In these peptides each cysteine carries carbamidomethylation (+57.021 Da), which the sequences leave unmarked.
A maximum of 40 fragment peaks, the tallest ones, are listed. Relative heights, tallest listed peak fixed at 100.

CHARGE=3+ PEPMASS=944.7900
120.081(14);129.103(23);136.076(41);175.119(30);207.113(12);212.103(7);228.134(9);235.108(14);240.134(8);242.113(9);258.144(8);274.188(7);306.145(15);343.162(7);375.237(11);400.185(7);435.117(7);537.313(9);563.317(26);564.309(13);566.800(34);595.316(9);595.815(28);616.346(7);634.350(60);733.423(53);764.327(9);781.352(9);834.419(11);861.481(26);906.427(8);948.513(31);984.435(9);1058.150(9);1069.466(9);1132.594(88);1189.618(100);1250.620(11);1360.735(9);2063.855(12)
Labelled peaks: 175.119 y1 +R, 274.188 y2 +V, 375.237 y3 +T, 563.317 y5 +TS, 634.350 y6 +A, 733.423 y7 +V, 861.481 y8 +Q, 948.513 y9 +S, 1132.594 y11 +PS, 566.800 y11++, 1189.618 y12 +G, 595.316 y12++, 235.108 b2 +SF, 306.145 b3 +A, 781.352 b7, 616.346 y6-H2O, 764.327 b7-NH3, 207.113 a2, 228.134 internal-QV, 242.113 internal-GPS, 343.162 internal-GGLD, 400.185 internal-PSSQ, 120.081 immonium F, 136.076 immonium Y, 595.815 y12++ iso1
Match: SFAFDNVGYEGGLDGLGPSSQVATSTVR isolated at M+1 - 90%
Molecular formula: C123H187N33O44; Calculated monoisotopic mass: 2830.3410 Da; Intensity explained: 81%; Backbone bonds with an ion: 13 of 27; Protein match: Copper-transporting ATPase 2 (ATP7B, P35670); Protein positions: 36-63; Protein's organism: Homo sapiens; Observed mass: 2831.348 Da (M+1 peak)

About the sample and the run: The sample comes from Homo sapiens. Digest: trypsin. Fragmentation used: HCD.